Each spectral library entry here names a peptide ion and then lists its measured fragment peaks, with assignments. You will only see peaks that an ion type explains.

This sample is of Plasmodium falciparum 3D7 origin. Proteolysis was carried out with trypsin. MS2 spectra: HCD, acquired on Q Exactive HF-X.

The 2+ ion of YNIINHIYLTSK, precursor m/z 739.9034
278.115, 999 = b2; 136.076, 622 = imm(Y); 129.103, 336 = y1-H2O; 391.199, 269 = b3
975.531, 254 = y8; 234.146, 233 = y2; 147.114, 215 = y1; 611.342, 200 = y5
1088.614, 195 = y9; 335.196, 172 = y3; 861.487, 122 = y7; 724.424, 111 = y6
365.194, 102 = internal-INH; 868.474, 99 = b7; 755.389, 94 = b6; 1031.536, 82 = b8
601.357, 81 = y10++; 1201.699, 68 = y10; 478.280, 66 = internal-IINH; 1144.610, 59 = b9
528.256, 54 = internal-NHIY
Confidence in the match: 99%